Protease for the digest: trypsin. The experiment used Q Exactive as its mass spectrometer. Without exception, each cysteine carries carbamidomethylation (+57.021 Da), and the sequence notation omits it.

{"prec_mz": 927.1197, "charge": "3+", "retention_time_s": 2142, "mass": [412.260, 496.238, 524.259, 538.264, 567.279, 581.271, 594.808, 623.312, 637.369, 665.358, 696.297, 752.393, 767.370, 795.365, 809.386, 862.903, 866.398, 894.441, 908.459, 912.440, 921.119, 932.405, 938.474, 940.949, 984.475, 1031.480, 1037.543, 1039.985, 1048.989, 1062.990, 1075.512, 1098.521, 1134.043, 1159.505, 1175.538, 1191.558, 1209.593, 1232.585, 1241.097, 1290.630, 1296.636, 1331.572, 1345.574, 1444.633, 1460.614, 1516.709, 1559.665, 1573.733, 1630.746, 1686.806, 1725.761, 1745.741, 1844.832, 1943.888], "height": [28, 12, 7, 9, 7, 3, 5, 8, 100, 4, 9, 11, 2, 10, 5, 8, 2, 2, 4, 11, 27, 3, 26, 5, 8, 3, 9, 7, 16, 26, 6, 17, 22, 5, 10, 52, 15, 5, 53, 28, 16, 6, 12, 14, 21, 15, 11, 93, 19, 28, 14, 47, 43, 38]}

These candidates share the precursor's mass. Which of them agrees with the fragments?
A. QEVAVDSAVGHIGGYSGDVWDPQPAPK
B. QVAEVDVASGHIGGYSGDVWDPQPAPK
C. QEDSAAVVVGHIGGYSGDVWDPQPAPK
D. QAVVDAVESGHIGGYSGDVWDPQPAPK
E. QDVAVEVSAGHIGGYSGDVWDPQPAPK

D; QAVVDAVESGHIGGYSGDVWDPQPAPK. Ion matches (b and y): 12 for A, 14 for B, 12 for C, 19 for D and 13 for E.

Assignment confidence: 0.99
Fragment matches:
- y4, 412.260
- b5-17, 496.238
- b11-18(2+), 538.264
- b6-17, 567.279
- b12-18(2+), 594.808
- b13-18(2+), 623.312
- y6, 637.369
- b7-18, 665.358
- y7, 752.393
- b18-18(2+), 862.903
- y17(2+), 912.440
- parent-18(3+), 921.119
- y8, 938.474
- y18(2+), 940.949
- y19(2+), 984.475
- y9, 1037.543
- y20-18(2+), 1039.985
- y20(2+), 1048.989
- b21-18(2+), 1062.990
- b11-18, 1075.512
- y21(2+), 1098.521
- y22(2+), 1134.043
- b23-18(2+), 1175.538
- y23(2+), 1191.558
- y11, 1209.593
- y24-17(2+), 1232.585
- y24(2+), 1241.097
- y25(2+), 1290.630
- y12, 1296.636
- y14, 1516.709
- y15, 1573.733
- y16, 1686.806
- b18-17, 1725.761